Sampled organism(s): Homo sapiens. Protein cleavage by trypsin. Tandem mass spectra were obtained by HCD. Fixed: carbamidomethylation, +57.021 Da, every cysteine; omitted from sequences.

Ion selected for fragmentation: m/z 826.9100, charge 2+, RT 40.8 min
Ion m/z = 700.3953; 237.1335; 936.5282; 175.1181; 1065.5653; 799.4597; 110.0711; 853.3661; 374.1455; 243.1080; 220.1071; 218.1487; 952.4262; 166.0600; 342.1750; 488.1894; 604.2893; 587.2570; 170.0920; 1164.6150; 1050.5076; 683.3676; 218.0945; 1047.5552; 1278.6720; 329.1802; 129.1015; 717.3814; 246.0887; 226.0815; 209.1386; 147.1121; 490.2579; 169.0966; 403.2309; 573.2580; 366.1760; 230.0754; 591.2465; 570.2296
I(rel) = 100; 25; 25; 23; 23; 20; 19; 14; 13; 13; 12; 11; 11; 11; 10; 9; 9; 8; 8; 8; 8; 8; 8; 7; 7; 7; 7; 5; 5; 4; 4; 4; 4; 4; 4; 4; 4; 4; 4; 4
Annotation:
110.0711,immonium H
175.1181,y1
209.1386,int. HV-CO
218.0945,a2
237.1335,int. HV
243.1080,int. QN
246.0887,b2
342.1750,int. QNV
366.1760,int. VEH
374.1455,b3
403.2309,y3
488.1894,b4
490.2579,y4
570.2296,b5-NH3
587.2570,b5
683.3676,y6-NH3
700.3953,y6
799.4597,y7
853.3661,b7
936.5282,y8
952.4262,b8
1047.5552,y9-H2O
1065.5653,y9
1164.6150,y10
1278.6720,y11
Putative peptide: NMQNVEHVPLSLDR selected as M+1
Reliability: fairly confident, 90%
Competing matches: nothing close
Elemental formula: C69H114N22O23S | Theoretical neutral mass: 1650.8148 Da | Bond coverage: 10 of 13 | Taxon: Homo sapiens | Residues the ladder does not order: N1-M2, P9-L10, L12-D13